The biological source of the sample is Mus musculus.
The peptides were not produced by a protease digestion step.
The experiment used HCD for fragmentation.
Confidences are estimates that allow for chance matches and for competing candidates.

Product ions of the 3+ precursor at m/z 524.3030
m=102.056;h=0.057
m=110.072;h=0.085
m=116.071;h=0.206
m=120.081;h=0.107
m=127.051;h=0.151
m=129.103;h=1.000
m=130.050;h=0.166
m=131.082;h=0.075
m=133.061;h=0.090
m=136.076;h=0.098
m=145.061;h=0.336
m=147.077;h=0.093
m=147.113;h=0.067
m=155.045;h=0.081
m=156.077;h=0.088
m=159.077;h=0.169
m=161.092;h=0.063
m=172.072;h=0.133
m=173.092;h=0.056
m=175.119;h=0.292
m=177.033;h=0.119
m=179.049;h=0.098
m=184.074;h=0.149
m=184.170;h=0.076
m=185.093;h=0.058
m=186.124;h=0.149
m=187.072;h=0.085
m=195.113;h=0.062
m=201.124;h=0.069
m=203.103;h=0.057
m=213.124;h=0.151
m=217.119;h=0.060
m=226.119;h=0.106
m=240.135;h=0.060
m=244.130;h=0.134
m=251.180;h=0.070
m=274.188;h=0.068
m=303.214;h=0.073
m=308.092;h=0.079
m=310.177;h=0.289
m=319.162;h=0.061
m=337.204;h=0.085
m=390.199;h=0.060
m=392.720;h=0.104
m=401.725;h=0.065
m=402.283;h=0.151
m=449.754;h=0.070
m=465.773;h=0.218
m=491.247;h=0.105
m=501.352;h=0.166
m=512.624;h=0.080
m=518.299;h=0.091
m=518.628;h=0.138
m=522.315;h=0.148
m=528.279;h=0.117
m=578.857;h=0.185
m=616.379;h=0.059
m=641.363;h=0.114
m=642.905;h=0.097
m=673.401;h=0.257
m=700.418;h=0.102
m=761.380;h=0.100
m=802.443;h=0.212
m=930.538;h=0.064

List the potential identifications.
  GNDKLIKEGDVVKR (secure)

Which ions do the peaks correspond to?
102.056	E immonium
155.045	b2-17
172.072	b2
175.119	y1
251.180	y4^2
303.214	y2
337.204	y6^2
392.720	y7-18^2
401.725	y7^2
402.283	y3
449.754	b8^2
465.773	y8^2
501.352	y4
518.299	precursor-18^3
518.628	precursor-17^3
522.315	y9^2
528.279	b5
578.857	y10^2
616.379	y5
641.363	b6
642.905	y11^2
673.401	y6
700.418	y12^2
802.443	y7
930.538	y8

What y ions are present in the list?
y1, y2, y3, y4, y5, y6, y7, y8, y9, y10, y11 and y12.

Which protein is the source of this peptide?
ATP synthase F(1) complex subunit alpha, mitochondrial (Atp5f1a, Q03265), residues 120 to 133.